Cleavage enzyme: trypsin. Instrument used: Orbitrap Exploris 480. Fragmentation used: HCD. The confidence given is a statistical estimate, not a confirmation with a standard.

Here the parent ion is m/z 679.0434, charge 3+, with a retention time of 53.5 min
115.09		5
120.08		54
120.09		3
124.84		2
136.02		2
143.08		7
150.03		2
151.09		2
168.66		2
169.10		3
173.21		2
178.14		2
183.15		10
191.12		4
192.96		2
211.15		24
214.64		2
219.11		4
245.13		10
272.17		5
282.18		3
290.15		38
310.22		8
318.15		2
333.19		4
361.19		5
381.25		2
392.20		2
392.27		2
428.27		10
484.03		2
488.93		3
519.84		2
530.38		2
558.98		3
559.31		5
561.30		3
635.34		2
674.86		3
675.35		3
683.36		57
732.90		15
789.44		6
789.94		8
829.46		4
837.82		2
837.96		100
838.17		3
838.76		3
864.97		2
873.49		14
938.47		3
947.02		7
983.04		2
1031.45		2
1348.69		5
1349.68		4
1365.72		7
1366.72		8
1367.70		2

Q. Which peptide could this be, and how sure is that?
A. AAFAPLVPFFNLFGDRPR, 0.99

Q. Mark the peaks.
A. 272.17 [y(2)], 428.27 [y(3)], 214.64 [y(3)++], 561.30 [y(9)++], 1365.72 [y(11)], 683.36 [y(11)++], 732.90 [y(12)++], 789.44 [y(13)++], 837.96 [y(14)++], 873.49 [y(15)++], 947.02 [y(16)++], 143.08 [b(2)], 290.15 [b(3)], 361.19 [b(4)], 1348.69 [y(11)-NH3], 674.86 [y(11)-NH3++], 829.46 [y(14)-NH3++], 864.97 [y(15)-NH3++], 115.09 [a(2)], 333.19 [a(4)], 169.10 [internal AP], 183.15 [internal PL-CO], 191.12 [internal AF-CO], 211.15 [internal PL], 219.11 [internal AF], 245.13 [internal PF], 282.18 [internal APL], 310.22 [internal PLV], 392.20 [internal PFF], 120.08 [immonium F], 789.94 [y(13)++ 13C], 1366.72 [y(11) 13C]

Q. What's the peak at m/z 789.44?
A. The peak at m/z 789.44 is y(13)++: the last 13 residues (LVPFFNLFGDRPR), charge 2+.

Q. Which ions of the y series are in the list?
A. y2, y3, y9, y11, y12, y13, y14, y15 and y16.

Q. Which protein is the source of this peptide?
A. Type I-E CRISPR-associated protein Cse1/CasA (casA, A0A4P6HI22, Solidesulfovibrio carbinolicus), residues 98 to 115.